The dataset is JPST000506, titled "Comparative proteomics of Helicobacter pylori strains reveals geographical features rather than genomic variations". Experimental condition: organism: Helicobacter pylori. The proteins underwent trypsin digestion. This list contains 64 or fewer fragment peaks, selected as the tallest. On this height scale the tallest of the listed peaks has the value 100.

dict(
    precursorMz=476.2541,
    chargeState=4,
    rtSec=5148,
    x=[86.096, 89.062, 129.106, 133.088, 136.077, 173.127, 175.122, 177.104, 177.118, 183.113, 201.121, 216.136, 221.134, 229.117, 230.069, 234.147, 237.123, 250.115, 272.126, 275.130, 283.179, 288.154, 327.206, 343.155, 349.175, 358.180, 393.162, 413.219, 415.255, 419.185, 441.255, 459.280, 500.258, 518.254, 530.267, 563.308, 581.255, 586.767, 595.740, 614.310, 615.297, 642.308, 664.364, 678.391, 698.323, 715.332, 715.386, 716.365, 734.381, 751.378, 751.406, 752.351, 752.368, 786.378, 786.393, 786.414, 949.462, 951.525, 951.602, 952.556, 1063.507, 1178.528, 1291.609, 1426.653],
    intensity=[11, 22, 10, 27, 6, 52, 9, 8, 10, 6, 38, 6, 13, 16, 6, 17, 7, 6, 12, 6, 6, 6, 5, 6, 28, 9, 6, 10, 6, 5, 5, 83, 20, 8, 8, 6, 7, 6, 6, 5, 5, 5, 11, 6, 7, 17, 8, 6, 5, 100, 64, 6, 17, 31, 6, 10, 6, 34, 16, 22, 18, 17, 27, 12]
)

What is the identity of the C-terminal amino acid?
Arginine, i.e. R.

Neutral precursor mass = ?
1900.987 Da, from (m/z − 1.00728) × 4.

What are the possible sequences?
- IGLQAKLDNYATNSHTR, probability 90%

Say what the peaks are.
immonium L/I at 86.096, immonium Y at 136.077, y1 at 175.122, y6-H2O^2 at 349.175, y6^2 at 358.180, y3 at 413.219, y4 at 500.258, y10-NH3^2 at 581.255, y5 at 614.310, y6-NH3 at 698.323, y7 at 786.393, y8 at 949.462, y9 at 1063.507, y10 at 1178.528, y11 at 1291.609

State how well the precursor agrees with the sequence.
Calculated m/z 476.2512 implies an error of +6.2 ppm.

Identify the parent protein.
Cytotoxin-associated protein A (cagA, A0A224AM39, Helicobacter pylori), residues 1048 to 1064.

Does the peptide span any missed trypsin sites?
1, after K6.